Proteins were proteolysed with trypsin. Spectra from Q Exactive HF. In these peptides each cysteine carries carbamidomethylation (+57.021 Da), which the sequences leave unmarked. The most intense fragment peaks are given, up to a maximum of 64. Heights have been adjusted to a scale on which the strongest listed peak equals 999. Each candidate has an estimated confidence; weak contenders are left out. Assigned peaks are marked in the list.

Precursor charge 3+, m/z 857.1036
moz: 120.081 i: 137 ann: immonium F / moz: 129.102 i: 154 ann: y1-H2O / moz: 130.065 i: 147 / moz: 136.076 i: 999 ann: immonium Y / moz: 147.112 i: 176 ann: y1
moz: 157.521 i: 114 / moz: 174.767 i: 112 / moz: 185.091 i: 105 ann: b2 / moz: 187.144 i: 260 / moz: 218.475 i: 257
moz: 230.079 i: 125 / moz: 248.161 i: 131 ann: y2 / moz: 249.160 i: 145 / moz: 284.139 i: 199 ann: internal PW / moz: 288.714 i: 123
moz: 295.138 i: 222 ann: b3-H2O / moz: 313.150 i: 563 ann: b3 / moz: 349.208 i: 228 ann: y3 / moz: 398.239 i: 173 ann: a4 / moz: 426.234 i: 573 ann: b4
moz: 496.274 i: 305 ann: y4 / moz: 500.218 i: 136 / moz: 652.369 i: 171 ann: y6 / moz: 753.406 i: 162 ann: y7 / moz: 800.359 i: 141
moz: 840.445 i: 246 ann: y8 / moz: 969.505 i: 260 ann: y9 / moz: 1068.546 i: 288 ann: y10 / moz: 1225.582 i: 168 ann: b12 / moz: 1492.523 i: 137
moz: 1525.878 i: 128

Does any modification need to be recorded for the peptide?
No modification to report.

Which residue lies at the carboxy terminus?
K (lysine).

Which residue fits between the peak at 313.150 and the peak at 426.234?
The peaks are 113.084 apart, matching leucine or isoleucine (L/I) with residue mass 113.084.

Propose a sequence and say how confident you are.
PSQIPWSETGAAYIVESTGVFTTK, probability 0.90